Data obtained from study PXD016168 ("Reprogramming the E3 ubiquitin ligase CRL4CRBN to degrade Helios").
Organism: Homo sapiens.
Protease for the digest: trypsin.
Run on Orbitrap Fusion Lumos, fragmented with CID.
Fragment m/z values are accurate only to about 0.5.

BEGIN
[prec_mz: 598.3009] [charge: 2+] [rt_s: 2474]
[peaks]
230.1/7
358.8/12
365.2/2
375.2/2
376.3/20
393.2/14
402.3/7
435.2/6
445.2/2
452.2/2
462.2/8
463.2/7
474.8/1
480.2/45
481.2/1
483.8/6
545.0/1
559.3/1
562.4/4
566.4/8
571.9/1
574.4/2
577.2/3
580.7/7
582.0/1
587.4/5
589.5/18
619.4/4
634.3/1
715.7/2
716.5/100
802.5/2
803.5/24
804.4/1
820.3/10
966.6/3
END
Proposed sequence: DNYSPGWK[TMT6plex], 0.99
Elemental formula: C52[13C]4H79N12[15N]O16
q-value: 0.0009
From protein: Bifunctional glutamate/proline--tRNA ligase (EPRS1, P07814)
Species: Homo sapiens
Stretches of unproven order: D1-N2
Fragment matches: {"376.3": "y1", "562.4": "y2", "619.4": "y3", "716.5": "y4", "358.8": "y4 2+", "803.5": "y5", "402.3": "y5 2+", "966.6": "y6", "483.8": "y6 2+", "230.1": "b2", "393.2": "b3", "480.2": "b4", "577.2": "b5", "634.3": "b6", "820.3": "b7", "375.2": "b3-H2O", "462.2": "b4-H2O", "802.5": "b7-H2O", "365.2": "a3", "452.2": "a4", "589.5": "precursor-H2O 2+", "481.2": "b4 isotope", "804.4": "y5 isotope"}